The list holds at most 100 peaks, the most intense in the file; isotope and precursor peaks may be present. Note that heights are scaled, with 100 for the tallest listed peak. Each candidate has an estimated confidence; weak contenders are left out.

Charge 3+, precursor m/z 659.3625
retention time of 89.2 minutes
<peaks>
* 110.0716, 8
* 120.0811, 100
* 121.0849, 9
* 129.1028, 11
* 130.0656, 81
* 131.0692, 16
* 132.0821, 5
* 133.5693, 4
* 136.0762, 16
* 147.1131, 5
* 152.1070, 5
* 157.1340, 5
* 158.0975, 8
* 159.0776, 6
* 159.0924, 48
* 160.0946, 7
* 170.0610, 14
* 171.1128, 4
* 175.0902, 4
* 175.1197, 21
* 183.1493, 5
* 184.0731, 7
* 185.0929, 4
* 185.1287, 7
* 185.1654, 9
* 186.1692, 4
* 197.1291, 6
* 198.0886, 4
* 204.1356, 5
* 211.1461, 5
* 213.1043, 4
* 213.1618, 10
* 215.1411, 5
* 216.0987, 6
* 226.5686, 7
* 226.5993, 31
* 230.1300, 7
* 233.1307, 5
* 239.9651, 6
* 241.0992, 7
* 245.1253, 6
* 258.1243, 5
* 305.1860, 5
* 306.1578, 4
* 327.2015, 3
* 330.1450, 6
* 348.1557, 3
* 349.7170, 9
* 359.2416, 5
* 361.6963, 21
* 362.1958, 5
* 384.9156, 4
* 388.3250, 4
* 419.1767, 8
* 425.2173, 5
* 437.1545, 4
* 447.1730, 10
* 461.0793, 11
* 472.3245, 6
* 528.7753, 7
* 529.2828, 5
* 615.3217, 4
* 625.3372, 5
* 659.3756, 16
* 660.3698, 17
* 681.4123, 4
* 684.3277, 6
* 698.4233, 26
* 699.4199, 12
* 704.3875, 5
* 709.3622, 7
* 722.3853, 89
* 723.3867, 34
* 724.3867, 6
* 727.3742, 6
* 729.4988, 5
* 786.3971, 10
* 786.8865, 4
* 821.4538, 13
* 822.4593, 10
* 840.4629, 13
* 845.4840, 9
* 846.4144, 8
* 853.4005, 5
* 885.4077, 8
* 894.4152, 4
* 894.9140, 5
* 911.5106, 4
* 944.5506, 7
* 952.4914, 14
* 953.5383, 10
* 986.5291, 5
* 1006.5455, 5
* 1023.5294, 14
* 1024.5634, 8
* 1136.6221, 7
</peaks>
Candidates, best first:
1) GSGAGLAAAALLAMVPSYISR, probability 90%
Mods: none | Molecular formula: C87H146N24O26S | Precursor mass error: +4.8 ppm | Matched intensity: 32% | Backbone bonds with an ion: 9 of 20 | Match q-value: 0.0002 | Observed mass: 1975.066 Da
Assignments:
ion	m/z
y1	175.12
y5	625.34
y6	722.39
y6++	361.70
y7	821.45
y8	952.49
y9	1023.53
y10	1136.62
b5	330.15
b10	727.37
b11	840.46
b12	953.54
b13	1024.56
y2-NH3	245.13
y6-H2O	704.39
b3-H2O	184.07
b6-H2O	425.22
b10-H2O	709.36
int SGA-H2O	198.09
int SGA	216.10
int LAAA	327.20
int PSY	348.16
imm Y	136.08
y6++ isotope	362.20
y6 isotope	723.39
y6 2nd isotope	724.39
y7 isotope	822.46

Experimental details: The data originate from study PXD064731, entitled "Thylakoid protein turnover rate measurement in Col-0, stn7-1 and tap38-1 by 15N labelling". Sample source (organism): Arabidopsis thaliana. Recorded for this sample: strain: Col-0; genotype: wild type; treatment: 15N metabolic labelling. Digestion enzyme: trypsin. The spectra come from Orbitrap Exploris 240, and fragmentation was by HCD.